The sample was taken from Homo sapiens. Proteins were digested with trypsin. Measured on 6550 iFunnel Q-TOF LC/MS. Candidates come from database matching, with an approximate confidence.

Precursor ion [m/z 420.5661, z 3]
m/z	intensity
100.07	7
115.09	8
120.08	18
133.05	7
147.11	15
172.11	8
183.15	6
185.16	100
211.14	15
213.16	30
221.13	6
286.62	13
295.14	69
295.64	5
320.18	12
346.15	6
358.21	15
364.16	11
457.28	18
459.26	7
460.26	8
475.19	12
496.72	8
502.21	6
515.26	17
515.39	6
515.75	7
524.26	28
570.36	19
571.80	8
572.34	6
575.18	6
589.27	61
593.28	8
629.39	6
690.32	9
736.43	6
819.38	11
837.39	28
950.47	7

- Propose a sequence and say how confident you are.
  VIPLFTPQC(cam)GK - 99%

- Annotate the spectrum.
  147.11  y1 +K
364.16  y3 +C(cam)G
589.27  y5 +PQ
295.14  y5²⁺
690.32  y6 +T
837.39  y7 +F
950.47  y8 +L
524.26  y9²⁺ +P
213.16  b2 +VI
570.36  b5 +PLF
346.15  y3-H2O
475.19  y4-NH3
286.62  y5-NH3²⁺
819.38  y7-H2O
515.26  y9-H2O²⁺
515.75  y9-NH3²⁺
571.80  y10-H2O²⁺
185.16  a2
183.15  internal-IP-CO
211.14  internal-IP
358.21  internal-PLF
459.26  internal-PLFT
120.08  immonium F

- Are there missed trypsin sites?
  Zero.

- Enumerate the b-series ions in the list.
  b2 and b5.